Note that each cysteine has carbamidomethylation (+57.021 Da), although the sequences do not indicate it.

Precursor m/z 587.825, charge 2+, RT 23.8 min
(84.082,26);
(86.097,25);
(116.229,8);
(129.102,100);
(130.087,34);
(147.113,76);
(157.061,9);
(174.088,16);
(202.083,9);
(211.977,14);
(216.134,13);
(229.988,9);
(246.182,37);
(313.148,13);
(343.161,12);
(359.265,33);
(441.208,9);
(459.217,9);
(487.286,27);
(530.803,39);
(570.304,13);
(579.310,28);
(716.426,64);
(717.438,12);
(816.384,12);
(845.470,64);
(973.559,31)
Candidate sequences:
- NSKEGNSVLVK [0.99]
Formula: C49H87N15O18; Calculated monoisotopic mass: 1173.6354 Da; Backbone bonds with an ion: 7 of 10; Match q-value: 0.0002; Neutral mass: 1173.635 Da; Stretches of unproven order: G5-V8
Annotation: y1-18 129.102 | y1 147.113 | y8 845.470 | y7 716.426 | y10^2+ 530.803 | y2 246.182 | y1-17 130.087 | y3 359.265 | y9 973.559 | prec-17^2+ 579.310 | y9^2+ 487.286 | imm K-17 84.082 | imm L/I 86.097 | a2 174.088 | internal-SK 216.134 | b3-17 313.148 | b8 816.384 | b4 459.217 | b2 202.083 | b4-18 441.208

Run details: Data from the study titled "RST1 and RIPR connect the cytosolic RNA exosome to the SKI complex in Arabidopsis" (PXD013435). Derived from Arabidopsis thaliana. Conditions of this sample: strain: Col-0; material: flower buds. Cleavage enzyme: trypsin. Spectrometer: Q Exactive.